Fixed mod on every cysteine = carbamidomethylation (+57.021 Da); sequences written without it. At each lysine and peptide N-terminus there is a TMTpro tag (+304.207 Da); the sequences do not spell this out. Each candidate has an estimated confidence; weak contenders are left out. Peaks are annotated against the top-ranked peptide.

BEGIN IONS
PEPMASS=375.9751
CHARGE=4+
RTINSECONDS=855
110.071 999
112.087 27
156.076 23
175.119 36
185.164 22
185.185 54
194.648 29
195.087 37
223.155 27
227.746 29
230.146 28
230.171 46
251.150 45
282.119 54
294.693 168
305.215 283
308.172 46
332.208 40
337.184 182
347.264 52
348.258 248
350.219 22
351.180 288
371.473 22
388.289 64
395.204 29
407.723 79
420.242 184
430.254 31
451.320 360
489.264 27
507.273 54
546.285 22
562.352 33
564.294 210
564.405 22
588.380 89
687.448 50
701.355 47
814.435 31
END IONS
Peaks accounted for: y1 (451.320), y2 (588.380), y2++ (294.693), y3 (687.448), y6+++ (332.208), b1 (420.242), b2 (507.273), b3 (564.294), b4 (701.355), b4++ (351.180), b5 (814.435), b5++ (407.723), b2-H2O (489.264), b3-H2O (546.285), parent-H2O++++ (371.473), internal GH (195.087), internal HL-CO (223.155), internal HL (251.150), internal SGH (282.119), internal GHL (308.172), internal HLV (350.219), internal SGHL (395.204), immonium H (110.071), cleaved tag (305.215)
Best match: DSGHLVHK
Confidence in the match: secure, 99%
Other candidates: n/a
Organism: Homo sapiens
Neutral mass: 1499.871 Da

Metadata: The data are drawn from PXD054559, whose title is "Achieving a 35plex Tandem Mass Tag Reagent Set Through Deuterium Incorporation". Biological source: Homo sapiens. Experimental condition: material: cells. Cleaved with trypsin. The data were collected using HCD fragmentation.